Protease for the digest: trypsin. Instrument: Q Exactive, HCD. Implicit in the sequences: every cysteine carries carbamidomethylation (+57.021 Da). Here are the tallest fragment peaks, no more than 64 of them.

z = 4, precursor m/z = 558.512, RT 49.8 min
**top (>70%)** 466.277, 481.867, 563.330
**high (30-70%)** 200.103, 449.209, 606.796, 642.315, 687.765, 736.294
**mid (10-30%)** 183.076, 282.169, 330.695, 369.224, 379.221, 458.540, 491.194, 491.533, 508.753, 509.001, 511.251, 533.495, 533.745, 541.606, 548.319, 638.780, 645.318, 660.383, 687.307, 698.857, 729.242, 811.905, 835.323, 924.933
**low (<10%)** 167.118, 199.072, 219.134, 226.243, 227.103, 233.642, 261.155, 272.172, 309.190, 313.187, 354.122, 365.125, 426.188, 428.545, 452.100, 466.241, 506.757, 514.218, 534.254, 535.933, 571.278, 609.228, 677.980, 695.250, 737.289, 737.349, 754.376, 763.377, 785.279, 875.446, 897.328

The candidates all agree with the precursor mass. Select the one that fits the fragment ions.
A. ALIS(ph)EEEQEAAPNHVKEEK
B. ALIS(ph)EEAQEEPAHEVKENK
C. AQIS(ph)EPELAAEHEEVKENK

AQIS(ph)EPELAAEHEEVKENK, listed as C.

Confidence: 0.99
Assignments: 261.155 y2 | 875.446 y7 | 506.757 y8^2+ | 571.278 y9^2+ | 606.796 y10^2+ | 642.315 y11^2+ | 428.545 y11^3+ | 698.857 y12^2+ | 466.241 y12^3+ | 763.377 y13^2+ | 811.905 y14^2+ | 541.606 y14^3+ | 677.980 y17^3+ | 200.103 b2 | 313.187 b3 | 609.228 b5 | 835.323 b7 | 754.376 y13-H2O^2+ | 183.076 b2-NH3 | 511.251 b5-H3PO4 | 737.349 b7-H3PO4